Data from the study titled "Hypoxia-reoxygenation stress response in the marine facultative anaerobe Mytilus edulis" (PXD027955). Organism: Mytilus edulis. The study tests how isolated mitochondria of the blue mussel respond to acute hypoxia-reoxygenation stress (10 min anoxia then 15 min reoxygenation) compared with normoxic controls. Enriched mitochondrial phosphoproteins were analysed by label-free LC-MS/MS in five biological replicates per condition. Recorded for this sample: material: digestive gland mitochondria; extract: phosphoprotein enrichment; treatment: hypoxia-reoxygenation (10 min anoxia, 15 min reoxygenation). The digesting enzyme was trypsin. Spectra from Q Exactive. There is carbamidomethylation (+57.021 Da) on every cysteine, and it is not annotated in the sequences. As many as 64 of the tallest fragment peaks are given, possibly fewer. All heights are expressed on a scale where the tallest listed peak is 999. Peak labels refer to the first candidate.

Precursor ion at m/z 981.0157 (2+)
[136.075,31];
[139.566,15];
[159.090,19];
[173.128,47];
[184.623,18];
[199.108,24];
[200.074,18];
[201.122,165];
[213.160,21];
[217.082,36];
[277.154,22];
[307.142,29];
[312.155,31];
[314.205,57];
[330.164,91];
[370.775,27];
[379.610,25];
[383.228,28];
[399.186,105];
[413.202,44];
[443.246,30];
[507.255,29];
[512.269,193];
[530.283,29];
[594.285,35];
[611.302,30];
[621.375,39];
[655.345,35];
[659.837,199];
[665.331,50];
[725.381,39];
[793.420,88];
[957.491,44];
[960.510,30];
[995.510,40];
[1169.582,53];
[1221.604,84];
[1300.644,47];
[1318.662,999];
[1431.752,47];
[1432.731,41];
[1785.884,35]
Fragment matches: a2 = 173.128 | b2 = 201.122 | internal VI = 213.160 | internal SE = 217.082 | y2 = 307.142 | internal ISE-H2O = 312.155 | b3 = 314.205 | internal ISE = 330.164 | b4-H2O = 383.228 | internal ISEL = 443.246 | y4 = 507.255 | b5-H2O = 512.269 | b5 = 530.283 | y5 = 594.285 | y12 2+ = 611.302 | y13 2+ = 659.837 | y6 = 665.331 | y12 = 1221.604 | y13-H2O = 1300.644 | y13 = 1318.662 | y14 = 1431.752
First choice: TVISELPPSSTALASSICK - almost certain
Modifications: only the fixed ones | Formula: C84H145N21O30S | Precursor error: -0.9 ppm | Bonds covered: 9 of 18 | From protein: CAND1 (MEDL_44298, A0A8S3TDR3) | Protein positions: 112-130 | Taxon: Mytilus edulis